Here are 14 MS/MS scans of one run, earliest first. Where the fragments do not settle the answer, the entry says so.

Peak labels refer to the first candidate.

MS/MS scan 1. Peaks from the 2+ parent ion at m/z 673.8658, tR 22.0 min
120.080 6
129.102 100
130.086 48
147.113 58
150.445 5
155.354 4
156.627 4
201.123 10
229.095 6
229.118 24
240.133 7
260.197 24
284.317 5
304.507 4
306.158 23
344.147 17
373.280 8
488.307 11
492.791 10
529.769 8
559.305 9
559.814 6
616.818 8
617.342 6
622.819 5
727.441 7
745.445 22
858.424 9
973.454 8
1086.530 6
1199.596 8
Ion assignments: 147.113 [y1] | 260.197 [y2] | 373.280 [y3] | 488.307 [y4] | 617.342 [y5] | 745.445 [y6] | 559.305 [y9 2+] | 616.818 [y10 2+] | 229.118 [b2] | 344.147 [b3] | 858.424 [b7] | 973.454 [b8] | 1086.530 [b9] | 1199.596 [b10] | 129.102 [y1-H2O] | 130.086 [y1-NH3] | 727.441 [y6-H2O] | 492.791 [y8-H2O 2+] | 201.123 [a2]
Proposed peptide: LDDEKKEDLLK isolated at M+1 [99%]
Calculated mass: 1344.7137 Da; Matched intensity: 82%; Measured neutral mass: 1345.717 Da (M+1 peak); Stretches of unproven order: E4-K5

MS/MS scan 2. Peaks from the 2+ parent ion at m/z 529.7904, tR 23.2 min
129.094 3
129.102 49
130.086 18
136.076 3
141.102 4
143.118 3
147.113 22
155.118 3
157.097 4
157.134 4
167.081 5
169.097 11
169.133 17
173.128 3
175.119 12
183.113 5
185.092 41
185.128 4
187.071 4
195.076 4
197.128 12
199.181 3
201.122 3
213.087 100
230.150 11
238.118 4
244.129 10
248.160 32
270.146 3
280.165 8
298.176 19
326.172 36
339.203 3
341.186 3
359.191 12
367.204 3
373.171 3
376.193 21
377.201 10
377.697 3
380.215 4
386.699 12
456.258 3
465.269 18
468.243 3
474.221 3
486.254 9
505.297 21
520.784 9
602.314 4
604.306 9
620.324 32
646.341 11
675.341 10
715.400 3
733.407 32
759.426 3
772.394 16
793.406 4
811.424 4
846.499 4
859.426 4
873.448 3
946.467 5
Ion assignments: 147.113 [y1] | 248.160 [y2] | 377.201 [y3] | 505.297 [y4] | 620.324 [y5] | 733.407 [y6] | 367.204 [y6 2+] | 846.499 [y7] | 213.087 [b2] | 326.172 [b3] | 811.424 [b7] | 129.102 [y1-H2O] | 130.086 [y1-NH3] | 230.150 [y2-H2O] | 359.191 [y3-H2O] | 602.314 [y5-H2O] | 715.400 [y6-H2O] | 195.076 [b2-H2O] | 793.406 [b7-H2O] | 185.092 [a2] | 298.176 [a3] | 520.784 [precursor-H2O 2+] | 244.129 [int DK] | 373.171 [int DKE] | 474.221 [int DKET] | 486.254 [int IDKE]
Proposed peptide: [Delta:H(2)C(2)]-EGLIDKETK [85%]
Calculated mass: 1057.5655 Da; Matched intensity: 67%; Measured neutral mass: 1057.566 Da; Stretches of unproven order: E1-G2

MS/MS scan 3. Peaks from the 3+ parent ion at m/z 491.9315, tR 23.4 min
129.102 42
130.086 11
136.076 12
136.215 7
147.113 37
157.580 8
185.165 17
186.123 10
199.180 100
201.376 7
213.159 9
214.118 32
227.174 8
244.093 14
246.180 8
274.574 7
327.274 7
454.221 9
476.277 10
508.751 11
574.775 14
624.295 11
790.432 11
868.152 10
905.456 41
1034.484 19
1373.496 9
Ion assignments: 147.113 [y1] | 246.180 [y2] | 476.277 [y4] | 790.432 [y7] | 905.456 [y8] | 1034.484 [y9] | 574.775 [y10 2+] | 227.174 [b2] | 129.102 [y1-H2O] | 130.086 [y1-NH3] | 508.751 [y9-H2O 2+] | 199.180 [a2] | 185.165 [int IV-CO] | 186.123 [int GK] | 213.159 [int IV] | 214.118 [int VN] | 244.093 [int NE]
Proposed peptide: IIVNEN[Deamidated]GKEETVK [98%]
Calculated mass: 1472.7722 Da; Matched intensity: 82%; Measured neutral mass: 1472.773 Da; Stretches of unproven order: G7-E9, E10-T11

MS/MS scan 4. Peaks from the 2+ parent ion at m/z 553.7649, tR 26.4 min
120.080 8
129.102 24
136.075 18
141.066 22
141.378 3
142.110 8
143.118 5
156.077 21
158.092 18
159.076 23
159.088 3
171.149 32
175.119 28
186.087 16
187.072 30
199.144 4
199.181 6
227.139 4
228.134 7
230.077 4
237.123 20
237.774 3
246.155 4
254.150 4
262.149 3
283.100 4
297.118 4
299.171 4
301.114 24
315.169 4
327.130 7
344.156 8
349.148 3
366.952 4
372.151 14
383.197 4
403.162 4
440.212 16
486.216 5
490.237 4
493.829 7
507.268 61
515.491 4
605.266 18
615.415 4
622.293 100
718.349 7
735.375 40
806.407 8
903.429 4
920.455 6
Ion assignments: 175.119 [y1] | 246.155 [y2] | 507.268 [y4] | 622.293 [y5] | 735.375 [y6] | 806.407 [y7] | 920.455 [y8] | 187.072 [b2] | 301.114 [b3] | 372.151 [b4] | 158.092 [y1-NH3] | 490.237 [y4-NH3] | 605.266 [y5-NH3] | 718.349 [y6-NH3] | 903.429 [y8-NH3] | 283.100 [b3-H2O] | 159.076 [a2] | 344.156 [a4] | 186.087 [int NA] | 230.077 [int N[Deamidated]N] | 299.171 [int NAI] | 120.080 [immonium F]
Proposed peptide: GENAIN[Deamidated]NFAR [98%]
Calculated mass: 1105.5152 Da; Matched intensity: 63%; Measured neutral mass: 1105.515 Da; Stretches of unproven order: G1-E2, N7-F8

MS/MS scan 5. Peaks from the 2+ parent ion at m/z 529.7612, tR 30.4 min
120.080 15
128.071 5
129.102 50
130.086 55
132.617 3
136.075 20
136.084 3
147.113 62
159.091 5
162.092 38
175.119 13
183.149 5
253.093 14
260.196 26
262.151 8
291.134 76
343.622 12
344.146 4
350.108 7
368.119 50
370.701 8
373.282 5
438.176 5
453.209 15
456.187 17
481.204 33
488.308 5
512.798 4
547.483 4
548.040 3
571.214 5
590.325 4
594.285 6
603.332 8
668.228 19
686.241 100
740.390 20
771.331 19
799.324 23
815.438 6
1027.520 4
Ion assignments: 147.113 [y1] | 260.196 [y2] | 373.282 [y3] | 488.308 [y4] | 603.332 [y5] | 740.390 [y6] | 370.701 [y6 2+] | 456.187 [b3] | 571.214 [b4] | 686.241 [b5] | 343.622 [b5 2+] | 799.324 [b6] | 129.102 [y1-H2O] | 130.086 [y1-NH3] | 438.176 [b3-H2O] | 668.228 [b5-H2O] | 128.071 [a1] | 291.134 [a2] | 771.331 [a6] | 253.093 [int HD] | 344.146 [int DDI] | 368.119 [int HDD] | 481.204 [int HDDI] | 136.075 [immonium Y]
Proposed peptide: [Delta:H(2)C(2)]-EYHDDIIK [80%]
Measured neutral mass: 1057.508 Da

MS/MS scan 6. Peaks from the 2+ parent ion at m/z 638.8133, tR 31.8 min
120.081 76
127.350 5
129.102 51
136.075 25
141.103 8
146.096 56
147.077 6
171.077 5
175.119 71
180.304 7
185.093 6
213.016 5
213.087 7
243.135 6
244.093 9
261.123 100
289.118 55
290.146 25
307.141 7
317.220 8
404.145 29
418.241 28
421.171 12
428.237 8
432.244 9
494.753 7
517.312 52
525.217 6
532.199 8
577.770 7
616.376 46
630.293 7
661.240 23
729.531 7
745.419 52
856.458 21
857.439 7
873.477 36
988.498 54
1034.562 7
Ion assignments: 175.119 [y1] | 290.146 [y2] | 418.241 [y3] | 517.312 [y4] | 616.376 [y5] | 745.419 [y6] | 873.477 [y7] | 988.498 [y8] | 494.753 [y8 2+] | 289.118 [b2] | 404.145 [b3] | 532.199 [b4] | 661.240 [b5] | 856.458 [y7-NH3] | 428.237 [y7-H2O 2+] | 146.096 [a1] | 261.123 [a2] | 630.293 [precursor-NH3 2+] | 244.093 [int DQ] | 120.081 [immonium F]
Proposed peptide: [Delta:H(2)C(2)]-FDDQEVVKDR [90%]
Calculated mass: 1275.6095 Da; Matched intensity: 79%; Measured neutral mass: 1275.612 Da; Stretches of unproven order: F1-D2

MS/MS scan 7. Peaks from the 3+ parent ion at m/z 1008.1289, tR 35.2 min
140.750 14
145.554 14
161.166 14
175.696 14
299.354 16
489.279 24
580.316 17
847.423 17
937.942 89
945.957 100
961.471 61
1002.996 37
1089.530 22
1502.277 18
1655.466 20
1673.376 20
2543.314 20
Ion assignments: 489.279 [y4] | 847.423 [y7] | 961.471 [y8] | 1089.530 [y9] | 945.957 [y16 2+]
Proposed peptide: N[Deamidated]GNDNNM[Oxidation]QLLPYANNNKQNTQENISR isolated at M+1 [40%]; else NGNDN[Deamidated]NM[Oxidation]QLLPYANNNKQNTQENISR isolated at M+1 [5%]; else NGN[Deamidated]DNNM[Oxidation]QLLPYANNNKQNTQENISR isolated at M+1 [5%]; else NGNDNN[Deamidated]M[Oxidation]QLLPYANNNKQNTQENISR isolated at M+1 [5%]
Measured neutral mass: 3021.365 Da (M+1 peak)

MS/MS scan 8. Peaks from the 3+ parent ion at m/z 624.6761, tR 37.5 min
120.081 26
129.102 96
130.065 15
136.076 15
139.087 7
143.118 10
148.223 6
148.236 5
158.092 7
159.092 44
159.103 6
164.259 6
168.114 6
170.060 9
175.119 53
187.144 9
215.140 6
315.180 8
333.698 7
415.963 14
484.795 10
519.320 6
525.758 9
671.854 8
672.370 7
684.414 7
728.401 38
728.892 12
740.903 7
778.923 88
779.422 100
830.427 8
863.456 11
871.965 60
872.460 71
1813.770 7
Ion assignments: 175.119 [y1] | 684.414 [y5] | 484.795 [y7 2+] | 671.854 [y10 2+] | 728.401 [y11 2+] | 778.923 [y12 2+] | 871.965 [y13 2+] | 315.180 [b2] | 158.092 [b2 2+] | 863.456 [y13-NH3 2+] | 187.144 [int TL-CO] | 215.140 [int TL] | 159.092 [immonium W] | 779.422 [y12 2+ isotope] | 872.460 [y13 2+ isotope]
Proposed peptide: KWTLMNEQRPIWLR isolated at M+1 [99%]
Calculated mass: 1870.0036 Da; Matched intensity: 65%; Measured neutral mass: 1871.006 Da (M+1 peak); Stretches of unproven order: M5-E7, Q8-R9, P10-L13

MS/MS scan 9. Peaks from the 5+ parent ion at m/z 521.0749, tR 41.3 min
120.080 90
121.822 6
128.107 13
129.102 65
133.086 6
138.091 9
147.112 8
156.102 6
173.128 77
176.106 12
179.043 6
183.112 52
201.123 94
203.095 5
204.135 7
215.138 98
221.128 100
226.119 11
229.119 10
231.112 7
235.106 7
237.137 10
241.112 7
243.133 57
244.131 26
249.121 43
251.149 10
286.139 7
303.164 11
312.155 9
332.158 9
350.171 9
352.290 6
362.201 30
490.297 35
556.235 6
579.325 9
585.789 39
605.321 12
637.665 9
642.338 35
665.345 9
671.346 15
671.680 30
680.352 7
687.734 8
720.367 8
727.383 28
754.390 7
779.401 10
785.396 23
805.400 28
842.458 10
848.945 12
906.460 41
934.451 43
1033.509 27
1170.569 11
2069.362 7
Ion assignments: 147.112 [y1] | 204.135 [y2] | 362.201 [y4] | 490.297 [y5] | 605.321 [y6] | 303.164 [y6 2+] | 805.400 [y8] | 934.451 [y9] | 312.155 [y9 3+] | 1033.509 [y10] | 1170.569 [y11] | 585.789 [y11 2+] | 642.338 [y12 2+] | 727.383 [y14 2+] | 848.945 [y16 2+] | 906.460 [y17 2+] | 637.665 [y18 3+] | 671.346 [y19 3+] | 720.367 [y20 3+] | 243.133 [b2] | 129.102 [y1-H2O] | 237.137 [y5-NH3 2+] | 215.138 [a2] | 173.128 [int VT-CO] | 183.112 [int VT-H2O] | 201.123 [int VT] | 221.128 [int TF-CO] | 229.119 [int EV] | 231.112 [int TF-H2O] | 244.131 [int DK] | 249.121 [int TF] | 251.149 [int LH] | 286.139 [int N[Deamidated]GI] | 332.158 [int TFT-H2O] | 350.171 [int TFT] | 120.080 [immonium F] | 671.680 [y19 3+ isotope]
Proposed peptide: IEVTFTVDKN[Deamidated]GILHVEAEDKGTGK [90%]
Calculated mass: 2600.3334 Da; Matched intensity: 86%; Measured neutral mass: 2600.338 Da; Stretches of unproven order: I1-E2, V3-T4, K9-N10, G11-I12, A17-E18, G21-T22

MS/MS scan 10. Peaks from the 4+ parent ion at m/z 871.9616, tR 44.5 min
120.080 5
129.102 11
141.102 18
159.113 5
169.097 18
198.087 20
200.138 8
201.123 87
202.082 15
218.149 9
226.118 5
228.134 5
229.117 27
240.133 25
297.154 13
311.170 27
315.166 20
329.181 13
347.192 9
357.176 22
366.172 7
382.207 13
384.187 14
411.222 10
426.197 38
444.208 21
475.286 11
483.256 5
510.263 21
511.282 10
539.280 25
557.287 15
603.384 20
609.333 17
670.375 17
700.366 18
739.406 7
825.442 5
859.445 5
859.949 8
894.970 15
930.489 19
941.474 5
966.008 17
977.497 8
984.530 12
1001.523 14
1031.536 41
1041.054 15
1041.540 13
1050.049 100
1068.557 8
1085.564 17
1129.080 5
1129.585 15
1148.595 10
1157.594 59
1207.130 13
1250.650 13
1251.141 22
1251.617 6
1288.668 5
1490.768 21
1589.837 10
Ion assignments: 218.149 [y2] | 347.192 [y3] | 475.286 [y4] | 603.384 [y5] | 1031.536 [y9] | 1288.668 [y11] | 1490.768 [y13] | 1589.837 [y14] | 859.445 [y15 2+] | 894.970 [y16 2+] | 930.489 [y17 2+] | 966.008 [y18 2+] | 1001.523 [y19 2+] | 1050.049 [y20 2+] | 700.366 [y20 3+] | 1085.564 [y21 2+] | 1129.080 [y22 2+] | 1157.594 [y23 2+] | 1207.130 [y24 2+] | 1250.650 [y25 2+] | 229.117 [b2] | 357.176 [b3] | 444.208 [b4] | 557.287 [b5] | 670.375 [b6] | 984.530 [b9] | 129.102 [y1-H2O] | 200.138 [y2-H2O] | 1041.054 [y20-H2O 2+] | 1041.540 [y20-NH3 2+] | 1148.595 [y23-H2O 2+] | 426.197 [b4-H2O] | 539.280 [b5-H2O] | 739.406 [b7-H2O] | 201.123 [a2] | 329.181 [a3] | 141.102 [int AP-CO] | 169.097 [int AP] | 202.082 [int SN] | 228.134 [int NL] | 240.133 [int APA] | 297.154 [int LSN-H2O] | 311.170 [int APAA] | 315.166 [int LSN] | 382.207 [int PAAAA] | 510.263 [int PAAAAQ] | 859.949 [y15 2+ isotope] | 1129.585 [y22 2+ isotope] | 1251.141 [y25 2+ isotope]
Proposed peptide: DIQSLLSNLSVGSAPAAAAQVTTEKPSEDKKEAK isolated at M+1 [99%]
Calculated mass: 3482.8104 Da; Matched intensity: 88%; Measured neutral mass: 3483.817 Da (M+1 peak); Stretches of unproven order: D1-I2, S7-L9, E24-K25, P26-D29, A33-K34

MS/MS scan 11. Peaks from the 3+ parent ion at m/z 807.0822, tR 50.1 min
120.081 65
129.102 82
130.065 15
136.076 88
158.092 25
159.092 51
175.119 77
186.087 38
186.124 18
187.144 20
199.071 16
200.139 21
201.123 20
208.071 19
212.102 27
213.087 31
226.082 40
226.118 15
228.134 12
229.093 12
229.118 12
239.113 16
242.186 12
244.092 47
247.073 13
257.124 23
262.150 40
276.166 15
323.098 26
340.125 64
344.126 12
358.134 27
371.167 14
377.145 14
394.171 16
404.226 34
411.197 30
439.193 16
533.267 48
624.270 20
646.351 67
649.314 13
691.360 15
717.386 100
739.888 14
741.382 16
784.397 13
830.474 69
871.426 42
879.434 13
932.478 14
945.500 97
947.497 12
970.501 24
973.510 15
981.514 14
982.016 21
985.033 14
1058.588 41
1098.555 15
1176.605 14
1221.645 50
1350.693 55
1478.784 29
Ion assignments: 175.119 [y1] | 276.166 [y2] | 404.226 [y3] | 533.267 [y4] | 646.351 [y5] | 717.386 [y6] | 830.474 [y7] | 945.500 [y8] | 1058.588 [y9] | 1221.645 [y10] | 1350.693 [y11] | 1478.784 [y12] | 739.888 [y12 2+] | 981.514 [y17 2+] | 244.092 [b2] | 358.134 [b3] | 158.092 [y1-NH3] | 226.082 [b2-H2O] | 340.125 [b3-H2O] | 439.193 [b4-H2O] | 624.270 [b6-H2O] | 186.087 [int NA] | 200.139 [int NL-CO] | 201.123 [int ID-CO] | 228.134 [int NL] | 229.093 [int NN] | 229.118 [int ID] | 242.186 [int LK] | 257.124 [int NAA] | 371.167 [int NAAN] | 136.076 [immonium Y] | 982.016 [y17 2+ isotope]
Proposed peptide: ENNVNAANLKEYIDIALEQTR isolated at M+1 [99%]
Calculated mass: 2417.2187 Da; Matched intensity: 62%; Measured neutral mass: 2418.225 Da (M+1 peak); Stretches of unproven order: E1-N2, N5-L9

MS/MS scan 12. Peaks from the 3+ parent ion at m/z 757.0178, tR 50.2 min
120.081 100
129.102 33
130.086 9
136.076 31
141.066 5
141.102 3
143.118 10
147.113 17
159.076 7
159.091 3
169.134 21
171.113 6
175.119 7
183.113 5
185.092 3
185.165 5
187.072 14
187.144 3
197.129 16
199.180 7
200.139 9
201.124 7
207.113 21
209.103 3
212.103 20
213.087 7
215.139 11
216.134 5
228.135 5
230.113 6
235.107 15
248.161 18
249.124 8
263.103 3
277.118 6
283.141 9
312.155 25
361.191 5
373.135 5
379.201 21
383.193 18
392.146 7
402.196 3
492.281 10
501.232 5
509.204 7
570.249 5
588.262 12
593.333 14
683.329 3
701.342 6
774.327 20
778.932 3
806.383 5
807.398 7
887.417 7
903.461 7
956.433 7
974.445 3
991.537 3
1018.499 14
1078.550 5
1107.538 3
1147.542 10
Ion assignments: 147.113 [y1] | 248.161 [y2] | 379.201 [y3] | 492.281 [y4] | 593.333 [y5] | 903.461 [y7] | 1018.499 [y8] | 1147.542 [y9] | 187.072 [b2] | 402.196 [b4] | 230.113 [b5 2+] | 588.262 [b6] | 774.327 [b8] | 887.417 [b9] | 974.445 [b10] | 129.102 [y1-H2O] | 130.086 [y1-NH3] | 361.191 [y3-H2O] | 501.232 [y8-NH3 2+] | 570.249 [b6-H2O] | 956.433 [b10-H2O] | 159.076 [a2] | 183.113 [int IS-H2O] | 187.144 [int TI-CO] | 197.129 [int TI-H2O] | 201.124 [int IS] | 207.113 [int SF-CO] | 215.139 [int TI] | 216.134 [int SK] | 235.107 [int SF] | 249.124 [int FE-CO] | 263.103 [int DF] | 277.118 [int FE] | 373.135 [int GEGE] | 392.146 [int FED] | 120.081 [immonium F] | 136.076 [immonium Y]
Proposed peptide: ADSKGEGEISFEDFYTIMTK isolated at M+1 [99%]
Calculated mass: 2267.0304 Da; Matched intensity: 70%; Measured neutral mass: 2268.032 Da (M+1 peak); Stretches of unproven order: A1-D2, S3-K4, G7-E8, F14-Y15

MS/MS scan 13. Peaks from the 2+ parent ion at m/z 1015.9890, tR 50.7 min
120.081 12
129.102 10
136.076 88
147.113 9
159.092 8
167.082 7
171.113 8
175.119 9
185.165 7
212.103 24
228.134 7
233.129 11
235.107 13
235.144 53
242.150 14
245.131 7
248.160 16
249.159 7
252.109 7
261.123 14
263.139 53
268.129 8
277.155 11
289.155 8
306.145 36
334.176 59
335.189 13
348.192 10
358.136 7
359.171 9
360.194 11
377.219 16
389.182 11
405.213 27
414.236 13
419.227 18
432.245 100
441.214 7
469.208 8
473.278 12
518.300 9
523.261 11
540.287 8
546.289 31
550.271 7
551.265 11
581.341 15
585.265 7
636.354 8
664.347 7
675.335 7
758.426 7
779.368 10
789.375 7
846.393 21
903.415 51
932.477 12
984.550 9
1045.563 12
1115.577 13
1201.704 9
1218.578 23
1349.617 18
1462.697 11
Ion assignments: 147.113 [y1] | 248.160 [y2] | 335.189 [y3] | 432.245 [y4] | 546.289 [y5] | 675.335 [y6] | 789.375 [y7] | 846.393 [y8] | 903.415 [y9] | 1115.577 [y11] | 1218.578 [y12] | 1349.617 [y13] | 1462.697 [y14] | 263.139 [b2] | 334.176 [b3] | 405.213 [b4] | 129.102 [y1-H2O] | 414.236 [y4-H2O] | 245.131 [b2-H2O] | 550.271 [b5-H2O] | 235.144 [a2] | 377.219 [a4] | 171.113 [int VA] | 212.103 [int NP] | 228.134 [int LGG] | 235.107 [int AY] | 242.150 [int VAA] | 249.159 [int YL-CO] | 277.155 [int YL] | 306.145 [int AAY] | 348.192 [int AYL] | 358.136 [int NEN] | 419.227 [int AAYL] | 136.076 [immonium Y]
Proposed peptide: YVAAYLMCVLGGNENPSTK isolated at M+1 [99%]
Calculated mass: 2028.9649 Da; Matched intensity: 74%; Measured neutral mass: 2029.963 Da (M+1 peak); Stretches of unproven order: Y1-V2, V9-L10

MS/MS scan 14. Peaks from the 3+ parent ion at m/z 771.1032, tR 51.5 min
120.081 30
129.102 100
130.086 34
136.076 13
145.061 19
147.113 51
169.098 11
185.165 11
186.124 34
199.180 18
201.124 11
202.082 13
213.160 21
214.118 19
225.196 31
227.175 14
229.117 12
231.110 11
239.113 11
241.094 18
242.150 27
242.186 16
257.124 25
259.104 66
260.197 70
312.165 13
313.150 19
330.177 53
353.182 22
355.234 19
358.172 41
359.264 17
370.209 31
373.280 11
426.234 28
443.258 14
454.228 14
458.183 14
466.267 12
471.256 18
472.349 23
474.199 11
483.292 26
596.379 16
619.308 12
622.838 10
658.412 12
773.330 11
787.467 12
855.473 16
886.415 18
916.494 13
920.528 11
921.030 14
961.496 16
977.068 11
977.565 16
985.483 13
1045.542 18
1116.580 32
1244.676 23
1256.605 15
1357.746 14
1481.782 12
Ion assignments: 147.113 [y1] | 260.197 [y2] | 359.264 [y3] | 472.349 [y4] | 658.412 [y6] | 916.494 [y8] | 1045.542 [y9] | 1116.580 [y10] | 1244.676 [y11] | 622.838 [y11 2+] | 1357.746 [y12] | 920.528 [y16 2+] | 977.068 [y17 2+] | 145.061 [b2] | 259.104 [b3] | 358.172 [b4] | 471.256 [b5] | 129.102 [y1-H2O] | 130.086 [y1-NH3] | 242.186 [y2-H2O] | 855.473 [y15-NH3 2+] | 241.094 [b3-H2O] | 454.228 [b5-NH3] | 231.110 [a3] | 330.177 [a4] | 443.258 [a5] | 185.165 [int VL-CO] | 186.124 [int NV-CO] | 199.180 [int LI-CO] | 201.124 [int DL-CO] | 202.082 [int SN] | 213.160 [int VL] | 214.118 [int NV] | 227.175 [int LI] | 229.117 [int DL] | 242.150 [int IQ] | 257.124 [int QQ] | 355.234 [int LIQ] | 370.209 [int IQQ] | 483.292 [int LIQQ] | 921.030 [y16 2+ isotope] | 977.565 [y17 2+ isotope]
Proposed peptide: GSNVLIQQLLKAEEEADLVIK isolated at M+1 [99%]
Calculated mass: 2309.2842 Da; Matched intensity: 75%; Measured neutral mass: 2310.288 Da (M+1 peak); Stretches of unproven order: G1-S2, I6-L9, A16-D17

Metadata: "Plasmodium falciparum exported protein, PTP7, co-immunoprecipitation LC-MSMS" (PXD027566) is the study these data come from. Sample source (organism): Plasmodium falciparum 3D7. Recorded for this sample: material: infected red blood cells, mid-trophozoite stage; genotype: PTP7-GFP endogenous tag; treatment: GFP-Trap pull-down of PTP7-GFP; time: mid-trophozoite stage; medium: RPMI 1640 with human serum and AlbuMAX II, human red blood cells; extract: co-immunoprecipitation eluate (GFP-Trap). The sample was digested using trypsin. MS used: Q Exactive HF.